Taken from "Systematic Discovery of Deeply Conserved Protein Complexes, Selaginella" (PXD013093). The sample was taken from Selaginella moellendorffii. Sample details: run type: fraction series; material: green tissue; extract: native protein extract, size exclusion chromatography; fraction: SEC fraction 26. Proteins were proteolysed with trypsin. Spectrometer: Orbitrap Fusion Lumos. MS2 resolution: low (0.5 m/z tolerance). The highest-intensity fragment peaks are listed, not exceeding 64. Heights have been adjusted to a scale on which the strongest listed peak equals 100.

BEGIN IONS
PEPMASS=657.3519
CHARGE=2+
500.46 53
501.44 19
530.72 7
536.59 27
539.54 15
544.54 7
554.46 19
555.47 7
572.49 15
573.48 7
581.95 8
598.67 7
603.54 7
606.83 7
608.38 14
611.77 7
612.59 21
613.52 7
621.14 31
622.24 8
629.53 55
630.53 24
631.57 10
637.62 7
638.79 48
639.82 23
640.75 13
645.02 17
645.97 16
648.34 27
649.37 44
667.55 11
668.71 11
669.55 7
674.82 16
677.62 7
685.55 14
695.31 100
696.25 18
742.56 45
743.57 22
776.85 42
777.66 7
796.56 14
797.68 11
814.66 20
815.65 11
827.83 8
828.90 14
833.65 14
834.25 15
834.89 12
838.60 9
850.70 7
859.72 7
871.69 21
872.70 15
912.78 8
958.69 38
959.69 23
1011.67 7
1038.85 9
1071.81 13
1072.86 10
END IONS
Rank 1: ELLSEIEPLDR
Estimated probability: 0.99
Could also be: none found
PTMs: none | Molecular formula: C57H96N14O21 | Matched intensity: 42% | Bonds covered: 6 of 10 | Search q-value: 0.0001 | Measured neutral mass: 1312.689 Da | Order not fixed by the main ion series: E1-L2, P8-R11
Peak identities:
- y4, 500.46
- y5, 629.53
- y6, 742.56
- y7, 871.69
- y8, 958.69
- y9, 1071.81
- y9^2, 536.59
- b5, 572.49
- b6, 685.55
- b7, 814.66
- b5-H2O, 554.46
- b6-H2O, 667.55
- b7-H2O, 796.56
- a5, 544.54
- y4 13C, 501.44
- b5 13C, 573.48
- y5 13C, 630.53
- y6 13C, 743.57
- b7 13C, 815.65
- y7 13C, 872.70
- y8 13C, 959.69
- y9 13C, 1072.86